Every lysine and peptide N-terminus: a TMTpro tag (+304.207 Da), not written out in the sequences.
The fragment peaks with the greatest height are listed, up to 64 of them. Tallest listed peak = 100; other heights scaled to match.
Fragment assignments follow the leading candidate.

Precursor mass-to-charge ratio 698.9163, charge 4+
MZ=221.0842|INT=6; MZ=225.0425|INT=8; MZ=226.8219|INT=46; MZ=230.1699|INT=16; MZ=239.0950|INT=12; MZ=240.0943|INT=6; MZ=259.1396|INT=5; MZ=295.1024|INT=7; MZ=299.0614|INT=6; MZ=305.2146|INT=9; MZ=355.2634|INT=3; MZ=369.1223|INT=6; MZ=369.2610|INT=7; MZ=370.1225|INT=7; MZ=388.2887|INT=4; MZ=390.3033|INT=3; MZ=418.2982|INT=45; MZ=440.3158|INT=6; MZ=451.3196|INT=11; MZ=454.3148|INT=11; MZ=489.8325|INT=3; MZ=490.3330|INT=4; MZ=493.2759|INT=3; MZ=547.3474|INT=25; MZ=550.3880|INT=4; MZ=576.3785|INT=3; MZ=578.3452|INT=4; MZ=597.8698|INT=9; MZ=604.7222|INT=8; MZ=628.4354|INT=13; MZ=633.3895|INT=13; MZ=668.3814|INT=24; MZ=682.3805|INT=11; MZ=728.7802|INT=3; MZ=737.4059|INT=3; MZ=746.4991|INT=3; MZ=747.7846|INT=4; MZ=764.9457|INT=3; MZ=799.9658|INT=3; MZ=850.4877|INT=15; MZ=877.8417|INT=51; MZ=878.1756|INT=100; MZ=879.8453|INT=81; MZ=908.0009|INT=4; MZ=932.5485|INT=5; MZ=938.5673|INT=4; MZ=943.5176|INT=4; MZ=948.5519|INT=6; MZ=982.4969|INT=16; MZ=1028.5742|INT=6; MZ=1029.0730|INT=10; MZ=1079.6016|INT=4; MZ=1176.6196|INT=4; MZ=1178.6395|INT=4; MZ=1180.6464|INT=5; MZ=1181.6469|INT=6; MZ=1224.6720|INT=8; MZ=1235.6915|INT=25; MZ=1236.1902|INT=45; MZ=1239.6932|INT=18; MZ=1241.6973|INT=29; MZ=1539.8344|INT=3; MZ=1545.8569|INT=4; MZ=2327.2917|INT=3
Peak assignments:
ion	m/z
y9	982.4969
y12²⁺ +ALK	799.9658
y13²⁺ +T	850.4877
y14²⁺ +D	908.0009
y15²⁺ +A	943.5176
y17²⁺ +GL	1028.5742
b1²⁺ +K	369.2610
b3²⁺ +GL	454.3148
b4²⁺ +A	489.8325
b5²⁺ +D	547.3474
b6²⁺ +T	597.8698
b7²⁺ +A	633.3895
b13³⁺	728.7802
b14³⁺ +G	747.7846
y2-NH3	259.1396
whole tag	305.2146
y17²⁺ isotope	1029.0730
Peptide: KGLADTALKTANSGYLTR [confident]
Modifications: only the fixed ones
Precursor error: -0.6 ppm
Share of listed intensity explained: 18%
Cleavages seen: 9 of 17
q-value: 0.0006
Taxon: Bdellovibrio bacteriovorus
Neutral mass: 2791.636 Da
Residues whose order the peaks leave open: G2-L3, L8-K9, T10-S13, Y15-R18

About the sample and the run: Sample from Bdellovibrio bacteriovorus HD100. Digestion: trypsin. Data were collected on Orbitrap Fusion Lumos.